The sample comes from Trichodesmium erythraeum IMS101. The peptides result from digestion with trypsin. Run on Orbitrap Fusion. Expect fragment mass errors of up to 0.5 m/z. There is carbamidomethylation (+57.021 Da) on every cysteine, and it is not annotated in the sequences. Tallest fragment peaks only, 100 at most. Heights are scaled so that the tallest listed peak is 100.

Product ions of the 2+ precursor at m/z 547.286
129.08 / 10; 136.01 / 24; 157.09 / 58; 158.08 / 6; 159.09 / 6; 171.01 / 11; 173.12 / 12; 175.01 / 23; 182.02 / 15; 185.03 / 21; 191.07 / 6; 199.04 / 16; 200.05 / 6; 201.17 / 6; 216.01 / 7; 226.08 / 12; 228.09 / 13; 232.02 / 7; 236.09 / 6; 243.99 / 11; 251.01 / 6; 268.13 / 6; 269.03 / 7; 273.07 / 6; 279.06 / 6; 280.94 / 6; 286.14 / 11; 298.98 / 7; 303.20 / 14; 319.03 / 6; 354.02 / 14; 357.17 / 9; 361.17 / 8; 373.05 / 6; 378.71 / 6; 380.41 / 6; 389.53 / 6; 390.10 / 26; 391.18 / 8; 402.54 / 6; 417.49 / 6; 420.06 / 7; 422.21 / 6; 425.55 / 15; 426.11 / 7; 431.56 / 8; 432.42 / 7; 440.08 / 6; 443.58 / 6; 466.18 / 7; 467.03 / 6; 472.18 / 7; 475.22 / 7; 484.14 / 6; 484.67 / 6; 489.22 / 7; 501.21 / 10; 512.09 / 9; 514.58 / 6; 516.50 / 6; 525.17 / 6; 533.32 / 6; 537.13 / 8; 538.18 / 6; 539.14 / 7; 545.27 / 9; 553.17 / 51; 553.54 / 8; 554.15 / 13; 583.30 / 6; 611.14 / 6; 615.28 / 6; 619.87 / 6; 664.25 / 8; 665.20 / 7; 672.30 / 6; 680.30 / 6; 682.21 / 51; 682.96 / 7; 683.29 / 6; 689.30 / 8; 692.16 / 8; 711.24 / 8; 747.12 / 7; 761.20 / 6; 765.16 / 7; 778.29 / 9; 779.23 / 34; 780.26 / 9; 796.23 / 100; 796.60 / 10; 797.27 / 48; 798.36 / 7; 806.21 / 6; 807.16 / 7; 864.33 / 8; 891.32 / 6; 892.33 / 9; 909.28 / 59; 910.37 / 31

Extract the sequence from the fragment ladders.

The neutral mass is 1092.557 Da for the 2+ precursor at m/z 547.286.

y ladder, starting at 19.018 for water plus a proton, read from the C-terminus:
y1 175.01: +155.99 = R
y2 303.20: +128.19 = K/Q
y3 390.10: +86.90 = S
y4 553.17: +163.07 = Y
y5 682.21: +129.04 = E
y6 796.23: +114.02 = N
y7 909.28: +113.05 = L/I
Interval from the last y ion to the full peptide (MH+): 184.28 = a mass that would fit A + L/I, or P + S

These steps get as far as {184.28}LNEYS(K/Q)R, leaving the gaps open. Read L as L or I.

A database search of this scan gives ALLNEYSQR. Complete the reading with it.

- AL: calculated 184.121, observed 184.28
The whole peptide comes to 1092.556 Da, against 1092.557 measured.

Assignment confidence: 0.99
Peak identities: y6 = 796.23, y7 = 909.28, a2 = 157.09, y4 = 553.17, y5 = 682.21, y6-NH3 = 779.23, y7 iso1 = 910.37, y3 = 390.10, imm Y = 136.01, y1 = 175.01, b2 = 185.03, y2 = 303.20, y2-NH3 = 286.14, y7-NH3 = 892.33, y6-NH3 iso1 = 780.26, y6-H2O = 778.29, y5-H2O = 664.25, y3 iso1 = 391.18, y3-NH3 = 373.05